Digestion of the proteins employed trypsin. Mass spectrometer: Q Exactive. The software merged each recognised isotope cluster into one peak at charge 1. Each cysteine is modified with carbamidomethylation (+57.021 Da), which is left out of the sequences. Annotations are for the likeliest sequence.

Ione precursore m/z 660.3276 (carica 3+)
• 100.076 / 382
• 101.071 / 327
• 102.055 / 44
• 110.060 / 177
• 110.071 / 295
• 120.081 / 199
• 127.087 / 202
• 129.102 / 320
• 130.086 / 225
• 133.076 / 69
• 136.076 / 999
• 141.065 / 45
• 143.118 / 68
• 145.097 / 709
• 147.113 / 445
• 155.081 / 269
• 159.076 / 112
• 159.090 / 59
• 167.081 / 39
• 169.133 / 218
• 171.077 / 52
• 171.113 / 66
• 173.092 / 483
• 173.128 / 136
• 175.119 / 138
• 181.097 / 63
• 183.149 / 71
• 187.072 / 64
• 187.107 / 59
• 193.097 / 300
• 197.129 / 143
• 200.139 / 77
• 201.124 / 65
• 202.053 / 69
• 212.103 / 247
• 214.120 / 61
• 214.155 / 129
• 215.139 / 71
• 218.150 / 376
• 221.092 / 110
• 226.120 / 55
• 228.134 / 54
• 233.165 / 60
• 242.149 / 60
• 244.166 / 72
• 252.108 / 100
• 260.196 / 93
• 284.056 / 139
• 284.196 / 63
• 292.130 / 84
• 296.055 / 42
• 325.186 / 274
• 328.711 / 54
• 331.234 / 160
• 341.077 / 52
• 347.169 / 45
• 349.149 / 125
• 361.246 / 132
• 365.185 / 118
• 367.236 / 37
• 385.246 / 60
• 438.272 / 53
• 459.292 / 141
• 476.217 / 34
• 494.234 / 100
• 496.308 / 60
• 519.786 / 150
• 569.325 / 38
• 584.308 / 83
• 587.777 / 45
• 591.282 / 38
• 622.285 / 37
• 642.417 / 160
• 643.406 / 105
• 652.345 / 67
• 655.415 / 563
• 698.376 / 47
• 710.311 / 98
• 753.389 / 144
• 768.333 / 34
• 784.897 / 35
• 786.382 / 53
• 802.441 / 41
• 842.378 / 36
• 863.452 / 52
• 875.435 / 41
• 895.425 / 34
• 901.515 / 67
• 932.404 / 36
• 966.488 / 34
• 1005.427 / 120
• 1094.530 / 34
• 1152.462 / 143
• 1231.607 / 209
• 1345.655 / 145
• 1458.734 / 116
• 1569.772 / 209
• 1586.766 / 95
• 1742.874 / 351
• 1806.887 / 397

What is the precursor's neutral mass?
Multiplying (m/z − 1.00728) by 3 gives a neutral mass of 1977.961 Da.

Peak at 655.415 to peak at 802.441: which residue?
A residue mass of 147.035, that of methionine (M) with oxidation, matches the observed gap of 147.026.

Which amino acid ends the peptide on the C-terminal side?
Lysine, symbol K.

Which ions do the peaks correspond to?
y1 at 147.113; y2 at 218.150; y3 at 331.234; y4 at 459.292; y6 at 655.415; y7 at 802.441; y10 at 1231.607; y11 at 1345.655; y12 at 1458.734; y14++ at 875.435; y15 at 1806.887; b2 at 173.092; y1-H2O at 129.102; y1-NH3 at 130.086; y2-H2O at 200.139; y2-NH3 at 201.124; y8-CH4SO at 901.515; y13-NH3 at 1569.772; y13-H2O++ at 784.897; y15-CH4SO at 1742.874; y15-NH3++ at 895.425; b2-H2O at 155.081; b3-H2O at 212.103; a2 at 145.097; int. TG-H2O at 141.065; int. TG at 159.076; int. PV-CO at 169.133; int. GY-CO at 193.097; int. PV at 197.129; int. QL-CO at 214.155; int. GY at 221.092; int. LN at 228.134; int. QL at 242.149; int. NH at 252.108; int. YQ at 292.130; int. PVQ at 325.186; int. GYQ at 349.149; int. PVQI at 438.272; int. LNHE at 494.234; imm(Q) at 101.071; imm(E) at 102.055; imm(H) at 110.071; imm(Y) at 136.076

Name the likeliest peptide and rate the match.
1. ATGYQLNHEYM[+15.9949]PVQIAK	confident

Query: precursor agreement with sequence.
The theoretical value, m/z 660.3279, yields a relative error of -0.4 ppm.